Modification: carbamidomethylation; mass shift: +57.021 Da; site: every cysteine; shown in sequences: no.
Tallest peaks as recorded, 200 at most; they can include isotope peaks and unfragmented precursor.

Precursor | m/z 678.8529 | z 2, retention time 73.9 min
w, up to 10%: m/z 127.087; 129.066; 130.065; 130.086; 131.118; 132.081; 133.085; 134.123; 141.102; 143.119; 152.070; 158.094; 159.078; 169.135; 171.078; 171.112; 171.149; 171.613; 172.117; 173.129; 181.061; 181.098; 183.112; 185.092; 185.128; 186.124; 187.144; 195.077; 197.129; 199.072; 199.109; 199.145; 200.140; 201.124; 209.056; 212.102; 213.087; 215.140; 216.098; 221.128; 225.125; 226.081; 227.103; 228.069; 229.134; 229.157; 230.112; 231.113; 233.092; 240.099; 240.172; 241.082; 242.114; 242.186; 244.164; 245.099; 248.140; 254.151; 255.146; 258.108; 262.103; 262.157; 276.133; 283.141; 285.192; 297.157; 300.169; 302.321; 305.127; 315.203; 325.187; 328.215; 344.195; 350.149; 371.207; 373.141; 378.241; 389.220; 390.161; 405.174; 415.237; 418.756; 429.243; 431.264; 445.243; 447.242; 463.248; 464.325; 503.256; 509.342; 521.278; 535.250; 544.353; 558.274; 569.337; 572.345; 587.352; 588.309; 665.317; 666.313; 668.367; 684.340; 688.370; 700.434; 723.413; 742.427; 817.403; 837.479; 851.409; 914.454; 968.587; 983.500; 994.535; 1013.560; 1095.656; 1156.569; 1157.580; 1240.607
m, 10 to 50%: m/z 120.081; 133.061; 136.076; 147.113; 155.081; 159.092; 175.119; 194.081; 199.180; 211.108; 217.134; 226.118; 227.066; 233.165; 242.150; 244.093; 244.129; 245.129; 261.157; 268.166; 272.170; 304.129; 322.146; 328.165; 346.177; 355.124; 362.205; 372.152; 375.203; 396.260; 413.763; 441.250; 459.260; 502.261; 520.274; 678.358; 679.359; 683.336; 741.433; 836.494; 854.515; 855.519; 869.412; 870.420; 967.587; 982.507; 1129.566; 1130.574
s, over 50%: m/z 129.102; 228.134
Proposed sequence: VQFLWYGTTNK
Match confidence: confident
PTMs: none
Formula: C65H93N15O17
Calculated mass: 1355.6874 Da
Error: +2.8 ppm
Intensity explained: 39%
Bond coverage: 9 of 10
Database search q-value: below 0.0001
Protein's organism: Mus musculus
Precursor neutral mass: 1355.691 Da
Fragment assignments: y1 at 147.11; y2 at 261.16; y3 at 362.21; y4 at 463.25; y5 at 520.27; y6 at 683.34; y7 at 869.41; y8 at 982.51; y9 at 1129.57; b2 at 228.13; b3 at 375.20; y1-H2O at 129.10; y1-NH3 at 130.09; y2-NH3 at 244.13; y3-H2O at 344.20; y4-H2O at 445.24; y5-H2O at 502.26; y6-H2O at 665.32; y6-NH3 at 666.31; y7-H2O at 851.41; y10-NH3 at 1240.61; b2-NH3 at 211.11; a2 at 200.14; internal QFL at 389.22; internal FLW at 447.24; imm F at 120.08; imm Y at 136.08; imm W at 159.09; y5 iso1 at 521.28; y6 iso1 at 684.34; y7 iso1 at 870.42; y9 iso1 at 1130.57

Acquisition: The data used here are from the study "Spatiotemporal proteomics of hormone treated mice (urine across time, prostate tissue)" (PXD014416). The sample material stems from Mus musculus. Experimental condition: material: prostate; treatment: untreated; time: 8 weeks. Digestion enzyme: trypsin. Acquired on Q Exactive with HCD.